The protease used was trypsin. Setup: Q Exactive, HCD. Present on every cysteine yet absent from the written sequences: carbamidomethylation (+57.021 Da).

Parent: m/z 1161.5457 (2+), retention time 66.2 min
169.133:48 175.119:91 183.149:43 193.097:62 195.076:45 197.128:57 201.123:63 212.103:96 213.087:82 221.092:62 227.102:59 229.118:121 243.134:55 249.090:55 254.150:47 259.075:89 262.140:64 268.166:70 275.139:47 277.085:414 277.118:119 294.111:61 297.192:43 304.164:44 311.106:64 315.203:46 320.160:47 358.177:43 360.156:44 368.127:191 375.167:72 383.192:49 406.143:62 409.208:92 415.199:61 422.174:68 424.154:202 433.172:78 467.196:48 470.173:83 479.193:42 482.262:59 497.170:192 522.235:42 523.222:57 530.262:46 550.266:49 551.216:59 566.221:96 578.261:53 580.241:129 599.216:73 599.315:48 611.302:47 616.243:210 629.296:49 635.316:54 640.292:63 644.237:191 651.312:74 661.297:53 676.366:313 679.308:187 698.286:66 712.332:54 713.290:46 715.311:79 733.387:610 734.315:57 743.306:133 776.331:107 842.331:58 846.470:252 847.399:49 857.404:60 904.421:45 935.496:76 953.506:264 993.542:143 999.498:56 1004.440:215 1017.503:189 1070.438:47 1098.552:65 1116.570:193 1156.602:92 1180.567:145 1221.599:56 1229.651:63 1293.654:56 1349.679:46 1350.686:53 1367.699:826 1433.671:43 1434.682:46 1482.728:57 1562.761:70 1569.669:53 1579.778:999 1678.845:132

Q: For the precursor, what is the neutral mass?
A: The expression (m/z − 1.00728) × 2 evaluates to 2321.077 Da.

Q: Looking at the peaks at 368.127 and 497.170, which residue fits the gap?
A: The distance between the peaks is 129.043, which fits the residue mass of glutamate (E), 129.043.

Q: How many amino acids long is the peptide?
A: A total of 20 residues.

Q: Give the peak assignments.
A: y(14) (1579.778), y(12) (1367.699), y(7) (733.387), int. M(+15.99)E (277.085), y(6) (676.366), y(8) (846.470), a(5) (616.243), int. M(+15.99)EF (424.154), b(4) (497.170), b(5) (644.237), b(3) (368.127), b(6)-CH4SO (679.308), y(9) (993.542), b(6) (743.306), y(15) (1678.845), b(5)-CH4SO (580.241), int. EF (277.118), int. PN (212.103), y(10) (1156.602), y(3) (409.208), int. M(+15.99)E-H2O (259.075), int. PD (213.087), a(6) (715.311), b(4)-CH4SO (433.172), int. PNY (375.167), int. LGP (268.166), y(14)-NH3 (1562.761), int. YM(+15.99) (311.106), y(2) (262.140), a(2) (193.097), b(2) (221.092), int. M(+15.99)EF-H2O (406.143), int. M(+15.99)EFV (523.222), int. VP (197.128), int. PDPNYF (734.315), y(13) (1482.728), int. M(+15.99)E-CO (249.090), int. PNYFL (635.316), y(12)-H2O 13C (1350.686), int. VP-CO (169.133), y(12)-H2O (1349.679), int. PGLFD (530.262), int. PNYF (522.235)

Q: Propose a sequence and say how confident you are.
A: GYM(+15.99)EFVPDPNYFLGPGLFDK
Estimated probability: 99%

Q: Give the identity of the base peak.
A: You are looking at y(14) at m/z 1579.778, which corresponds to the last 14 residues (PDPNYFLGPGLFDK), charge 1+.

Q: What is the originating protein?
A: Bacterial extracellular solute-binding protein, family 5 (COPRO5265_0129, B5Y6V2, Coprothermobacter proteolyticus), residues 446 to 465.